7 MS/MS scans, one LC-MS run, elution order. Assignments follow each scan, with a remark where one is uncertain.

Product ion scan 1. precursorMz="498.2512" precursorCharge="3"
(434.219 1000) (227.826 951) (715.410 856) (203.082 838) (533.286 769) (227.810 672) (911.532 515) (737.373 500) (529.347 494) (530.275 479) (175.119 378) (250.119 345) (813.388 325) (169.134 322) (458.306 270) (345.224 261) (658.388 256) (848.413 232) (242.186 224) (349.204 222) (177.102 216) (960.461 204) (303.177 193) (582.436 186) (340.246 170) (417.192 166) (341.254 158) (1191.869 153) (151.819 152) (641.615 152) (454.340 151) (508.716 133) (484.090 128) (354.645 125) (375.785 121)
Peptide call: MRELPEGFVMQR (confident, 99%)
Matched intensity: 34%
Matched peaks: {"y1": 175.12, "y2": 303.18, "b3": 417.19, "y3": 434.22, "b4": 530.28, "y4": 533.29, "y6": 737.37, "b7": 813.39, "y7-H2O": 848.41, "b8": 960.46}

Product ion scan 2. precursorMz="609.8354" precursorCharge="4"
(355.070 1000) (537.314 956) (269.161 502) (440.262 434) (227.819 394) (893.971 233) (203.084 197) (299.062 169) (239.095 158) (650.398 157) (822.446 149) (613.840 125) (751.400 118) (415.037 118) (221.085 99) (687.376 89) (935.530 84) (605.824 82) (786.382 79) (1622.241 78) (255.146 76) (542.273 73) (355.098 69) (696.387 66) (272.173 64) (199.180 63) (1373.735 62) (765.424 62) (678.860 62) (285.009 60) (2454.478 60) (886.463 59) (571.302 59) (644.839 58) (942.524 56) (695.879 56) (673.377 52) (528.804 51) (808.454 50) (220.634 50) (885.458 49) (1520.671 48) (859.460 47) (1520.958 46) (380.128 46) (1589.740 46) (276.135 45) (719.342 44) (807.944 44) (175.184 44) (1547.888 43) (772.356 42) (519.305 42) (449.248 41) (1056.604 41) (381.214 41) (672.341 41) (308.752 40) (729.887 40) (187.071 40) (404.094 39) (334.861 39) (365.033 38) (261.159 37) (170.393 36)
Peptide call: KMAQQNKLLGNFQLGDIPPAPR (probable, 90%)
Matched intensity: 49%
Matched peaks: {"int. MA": 203.08, "y4²⁺": 220.63, "y2-NH3": 255.15, "y5²⁺": 269.16, "y2": 272.17, "int. FQ": 276.14, "y4": 440.26, "b9-H2O²⁺": 519.31, "y5": 537.31, "b11²⁺": 613.84, "y6": 650.40, "b12-NH3²⁺": 678.86, "b12²⁺": 687.38, "b13²⁺": 751.40, "y7": 765.42, "b14²⁺": 807.94, "y8": 822.45, "b16-NH3²⁺": 885.46, "b16²⁺": 893.97, "y9": 935.53, "b8": 942.52, "b12": 1373.74}

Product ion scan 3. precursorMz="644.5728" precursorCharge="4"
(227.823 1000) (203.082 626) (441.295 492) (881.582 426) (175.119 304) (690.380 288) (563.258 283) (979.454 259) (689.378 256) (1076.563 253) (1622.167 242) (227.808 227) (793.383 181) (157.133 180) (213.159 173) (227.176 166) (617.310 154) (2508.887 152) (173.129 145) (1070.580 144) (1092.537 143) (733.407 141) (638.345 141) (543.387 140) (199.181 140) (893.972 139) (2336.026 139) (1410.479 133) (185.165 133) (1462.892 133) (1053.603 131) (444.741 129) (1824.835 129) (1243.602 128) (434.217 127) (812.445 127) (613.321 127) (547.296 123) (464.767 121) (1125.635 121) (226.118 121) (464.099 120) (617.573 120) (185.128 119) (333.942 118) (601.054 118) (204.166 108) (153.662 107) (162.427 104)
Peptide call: AINKGEVMFIDQHLSETVEQMR (probable, 90%)
Matched intensity: 19%
Matched peaks: {"a2": 157.13, "y1": 175.12, "b2": 185.13, "y3": 434.22, "y4": 563.26, "b6": 613.32, "y13²⁺": 793.38, "y8": 979.45, "y9": 1092.54, "y21-H2O²⁺": 1243.60}

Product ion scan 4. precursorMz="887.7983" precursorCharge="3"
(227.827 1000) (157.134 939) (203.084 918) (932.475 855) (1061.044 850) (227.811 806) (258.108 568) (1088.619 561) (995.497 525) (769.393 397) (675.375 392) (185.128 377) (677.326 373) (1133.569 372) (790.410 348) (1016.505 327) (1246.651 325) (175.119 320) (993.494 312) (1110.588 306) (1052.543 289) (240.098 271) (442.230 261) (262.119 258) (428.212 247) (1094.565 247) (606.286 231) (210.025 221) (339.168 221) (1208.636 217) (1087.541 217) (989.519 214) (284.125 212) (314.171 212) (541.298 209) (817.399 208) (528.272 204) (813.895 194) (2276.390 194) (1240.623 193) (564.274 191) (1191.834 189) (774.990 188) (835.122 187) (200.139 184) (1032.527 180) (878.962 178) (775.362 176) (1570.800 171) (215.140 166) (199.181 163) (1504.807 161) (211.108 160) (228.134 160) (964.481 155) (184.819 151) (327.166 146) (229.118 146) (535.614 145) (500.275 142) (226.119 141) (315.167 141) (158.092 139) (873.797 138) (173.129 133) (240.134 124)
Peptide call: AIEQVGSISANSDTTVGKLIAQAMEK (probable, 90%)
Matched intensity: 33%
Matched peaks: {"a2": 157.13, "b2": 185.13, "b3": 314.17, "y6²⁺": 339.17, "b4": 442.23, "b5": 541.30, "y5": 606.29, "y6": 677.33, "y7": 790.41, "y18²⁺": 932.48, "y20²⁺": 1032.53, "b11-H2O": 1052.54, "y21²⁺": 1061.04, "y10": 1088.62, "y22²⁺": 1110.59, "y14": 1504.81}

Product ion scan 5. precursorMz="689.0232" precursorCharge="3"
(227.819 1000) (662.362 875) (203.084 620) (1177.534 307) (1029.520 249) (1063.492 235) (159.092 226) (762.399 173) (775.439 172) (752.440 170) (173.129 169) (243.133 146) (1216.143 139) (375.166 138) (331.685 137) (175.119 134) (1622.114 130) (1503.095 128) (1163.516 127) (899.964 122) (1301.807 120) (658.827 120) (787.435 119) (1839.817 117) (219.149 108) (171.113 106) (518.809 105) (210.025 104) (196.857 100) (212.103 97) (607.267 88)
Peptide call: RVFIMDDADNLIPNYLR (probable, 90%)
Matched intensity: 30%
Matched peaks: {"y1": 175.12, "y5²⁺": 331.69, "int. PNY": 375.17, "y5": 662.36, "b6": 762.40, "b9": 1063.49, "b10": 1177.53}

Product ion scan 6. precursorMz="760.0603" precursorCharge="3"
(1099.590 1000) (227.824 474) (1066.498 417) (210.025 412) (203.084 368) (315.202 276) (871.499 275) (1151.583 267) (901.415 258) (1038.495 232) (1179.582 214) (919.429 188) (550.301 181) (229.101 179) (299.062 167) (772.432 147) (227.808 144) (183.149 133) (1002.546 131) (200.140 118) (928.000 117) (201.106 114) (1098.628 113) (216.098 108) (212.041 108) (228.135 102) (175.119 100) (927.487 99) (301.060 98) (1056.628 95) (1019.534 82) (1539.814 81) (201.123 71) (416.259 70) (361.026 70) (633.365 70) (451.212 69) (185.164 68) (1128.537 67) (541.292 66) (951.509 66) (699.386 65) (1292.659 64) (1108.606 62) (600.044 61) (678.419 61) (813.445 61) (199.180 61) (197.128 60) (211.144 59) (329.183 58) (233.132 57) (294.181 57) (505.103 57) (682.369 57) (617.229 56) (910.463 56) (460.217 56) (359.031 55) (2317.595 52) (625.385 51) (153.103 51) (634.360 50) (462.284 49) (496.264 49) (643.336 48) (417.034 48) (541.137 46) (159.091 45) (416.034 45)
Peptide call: RFGVEGGESFIPMVNELIQR (possible, 55%) or RFGVEGGESFIPMVNEIIQR (unlikely, 35%)
Matched peaks for the leading candidate: {"y1": 175.12, "y3": 416.26, "b9-H2O²⁺": 451.21, "b9²⁺": 460.22, "y9-H2O²⁺": 541.29, "y9²⁺": 550.30, "y6": 772.43, "y7": 871.50, "b9-H2O": 901.42, "b9": 919.43, "y8": 1002.55, "a10": 1038.50, "b10": 1066.50, "y9": 1099.59, "a11": 1151.58, "b11": 1179.58}

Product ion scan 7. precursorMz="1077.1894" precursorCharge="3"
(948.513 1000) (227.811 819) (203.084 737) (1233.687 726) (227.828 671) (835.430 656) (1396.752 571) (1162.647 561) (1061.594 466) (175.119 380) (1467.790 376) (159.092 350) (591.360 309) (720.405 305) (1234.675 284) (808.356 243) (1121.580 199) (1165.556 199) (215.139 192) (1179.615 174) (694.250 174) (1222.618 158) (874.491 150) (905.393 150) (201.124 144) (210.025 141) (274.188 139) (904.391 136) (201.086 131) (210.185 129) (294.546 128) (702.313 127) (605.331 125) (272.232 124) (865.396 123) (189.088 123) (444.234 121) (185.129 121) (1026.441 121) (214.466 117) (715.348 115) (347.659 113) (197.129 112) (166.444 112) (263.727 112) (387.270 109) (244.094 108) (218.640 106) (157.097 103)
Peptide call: MQTGEM[Oxidation]PLNWGAAETLAYATLIDEGYLVR (unlikely, 25%) or M[Oxidation]QTGEMPLNWGAAETLAYATLIDEGYLVR (unlikely, 10%) or none of these (likely, 65%)
Matched peaks for the leading candidate: {"imm W": 159.09, "y1": 175.12, "y2": 274.19, "y3": 387.27, "b6": 694.25, "b8": 904.39, "b8 isotope": 905.39}

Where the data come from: The digesting enzyme was trypsin. Instrument: Orbitrap Exploris 240.